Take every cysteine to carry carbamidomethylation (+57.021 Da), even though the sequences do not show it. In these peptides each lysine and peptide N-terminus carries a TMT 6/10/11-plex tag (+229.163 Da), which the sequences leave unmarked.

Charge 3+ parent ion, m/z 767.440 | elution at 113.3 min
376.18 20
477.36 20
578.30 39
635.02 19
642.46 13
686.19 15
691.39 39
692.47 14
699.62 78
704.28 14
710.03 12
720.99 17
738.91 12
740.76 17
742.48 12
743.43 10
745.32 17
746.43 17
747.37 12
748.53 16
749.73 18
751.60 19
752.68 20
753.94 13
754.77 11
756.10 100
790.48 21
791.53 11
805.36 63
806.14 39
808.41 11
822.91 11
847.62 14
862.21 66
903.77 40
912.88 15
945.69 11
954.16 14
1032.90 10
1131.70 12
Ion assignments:
- 376.18: y1 +K
- 477.36: y2 +T
- 578.30: y3 +T
- 691.39: y4 +L
- 790.48: y5 +V
- 1131.70: b7
- 635.02: b8^2+ +H
- 699.62: b9^2+ +E
- 756.10: b10^2+ +L
- 805.36: b11^2+ +V
- 862.21: b12^2+ +L
- 954.16: b14-H2O^2+
- 692.47: y4 13C
- 791.53: y5 13C
Proposed peptides:
  QPEWVVYHELVLTTK	0.99
Modifications: only the fixed ones
Theoretical neutral mass: 2299.2982 Da
Matched intensity: 55%
Order not fixed by the main ion series: Q1-Y7

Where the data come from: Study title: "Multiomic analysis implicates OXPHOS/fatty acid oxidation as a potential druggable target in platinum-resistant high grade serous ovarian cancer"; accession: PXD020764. The sample analysed here came from Homo sapiens. Proteolytic enzyme: trypsin. Instrument = Orbitrap Fusion; fragmentation = CID. MS2 resolution: low (0.5 m/z tolerance).